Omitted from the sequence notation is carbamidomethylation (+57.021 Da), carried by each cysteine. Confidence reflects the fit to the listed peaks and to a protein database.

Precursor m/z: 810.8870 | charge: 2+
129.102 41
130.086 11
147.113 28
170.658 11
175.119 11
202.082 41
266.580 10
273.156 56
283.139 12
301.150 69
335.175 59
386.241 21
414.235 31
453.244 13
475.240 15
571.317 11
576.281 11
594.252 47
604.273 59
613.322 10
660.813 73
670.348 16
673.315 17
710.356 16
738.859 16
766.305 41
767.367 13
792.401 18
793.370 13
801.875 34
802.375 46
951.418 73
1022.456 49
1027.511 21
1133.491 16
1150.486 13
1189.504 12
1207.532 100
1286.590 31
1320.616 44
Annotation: 147.113 -> y1 +K, 335.175 -> y3 +GM, 594.252 -> y6 +GSD, 766.305 -> y8 +GD, 951.418 -> y10 +GK, 1022.456 -> y11 +A, 1207.532 -> y13 +GQ, 604.273 -> y13^2+, 1320.616 -> y14 +L, 660.813 -> y14^2+, 710.356 -> y15^2+ +V, 738.859 -> y16^2+ +G, 767.367 -> y17^2+ +G, 202.082 -> b3 +SGG, 301.150 -> b4 +V, 414.235 -> b5 +L, 670.348 -> b8 +GQA, 1027.511 -> b12, 1286.590 -> b15 +GSD, 129.102 -> y1-H2O, 130.086 -> y1-NH3, 1133.491 -> y12-NH3, 283.139 -> b4-H2O, 453.244 -> b6-H2O, 273.156 -> a4, 386.241 -> a5, 801.875 -> prec-H2O^2+, 802.375 -> prec-NH3^2+
Best match: SGGVLGQAGKGDGSDGMK
Estimated probability: 0.99
Lower-ranked matches: -
Mods: none
Error: +1.3 ppm
Share of listed intensity explained: 88%
Residues whose order the peaks leave open: G6-Q7, G9-K10, G11-D12, G13-D15, G16-M17

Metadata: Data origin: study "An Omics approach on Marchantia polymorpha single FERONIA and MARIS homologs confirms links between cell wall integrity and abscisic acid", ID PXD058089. The biological material was derived from Marchantia polymorpha. Experimental condition: run type: fraction series; material: thallus with rhizoids; pooled conditions: Tak-1, Tak-2, Mpfer-1, Mpmri-1; extract: strong cation exchange fractionation; fraction: SCX fraction 7. Proteolysis was carried out with trypsin. Spectra were acquired by HCD fragmentation; the instrument was Q Exactive Plus.